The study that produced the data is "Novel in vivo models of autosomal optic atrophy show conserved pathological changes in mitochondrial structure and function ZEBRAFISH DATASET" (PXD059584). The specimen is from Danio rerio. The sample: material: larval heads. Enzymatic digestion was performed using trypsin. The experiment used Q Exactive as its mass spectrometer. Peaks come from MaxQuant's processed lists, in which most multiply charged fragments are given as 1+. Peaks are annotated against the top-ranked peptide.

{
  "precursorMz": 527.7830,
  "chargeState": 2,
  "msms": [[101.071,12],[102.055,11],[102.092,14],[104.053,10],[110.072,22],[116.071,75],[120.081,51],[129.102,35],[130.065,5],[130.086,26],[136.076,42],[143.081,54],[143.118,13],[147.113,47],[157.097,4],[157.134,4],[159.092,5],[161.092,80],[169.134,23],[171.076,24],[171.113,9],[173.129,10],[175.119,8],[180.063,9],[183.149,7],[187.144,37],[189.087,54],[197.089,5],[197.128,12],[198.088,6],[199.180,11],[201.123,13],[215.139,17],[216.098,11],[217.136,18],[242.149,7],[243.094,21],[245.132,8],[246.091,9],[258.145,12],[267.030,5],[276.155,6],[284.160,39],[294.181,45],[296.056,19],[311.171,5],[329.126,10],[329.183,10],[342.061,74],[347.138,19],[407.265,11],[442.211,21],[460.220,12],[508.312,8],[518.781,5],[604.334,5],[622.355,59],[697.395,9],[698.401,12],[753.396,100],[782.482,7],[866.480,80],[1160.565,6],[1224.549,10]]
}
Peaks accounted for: Imm-M = 104.05, Imm-F = 120.08, y1-H2O = 129.10, y1-NH3 = 130.09, y1 = 147.11, a2 = 161.09, b2-H2O = 171.08, internal TL-CO = 187.14, b2 = 189.09, internal TL-H2O = 197.13, internal NT-H2O = 198.09, internal TL = 215.14, internal NT = 216.10, internal LM-CO = 217.14, internal LM = 245.13, internal MN = 246.09, b3-H2O = 284.16, y2 = 294.18, internal NTL-H2O = 311.17, internal MNT-H2O = 329.13, internal NTL = 329.18, internal MNT = 347.14, y3 = 407.27, internal TLMN = 460.22, y4 = 508.31, parent-H2O^2+ = 518.78, y5 = 622.36, y6 = 753.40, y7 = 866.48
Interpretation: STLMNTLFK
Probability correct: 99%
Not ruled out: none close
Chemical formula: C47H79N11O14S | Monoisotopic mass: 1053.5529 Da | Mass error: -1.3 ppm | Share of listed intensity explained: 60% | Bonds covered: 7 of 8 | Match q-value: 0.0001 | Neutral mass: 1053.551 Da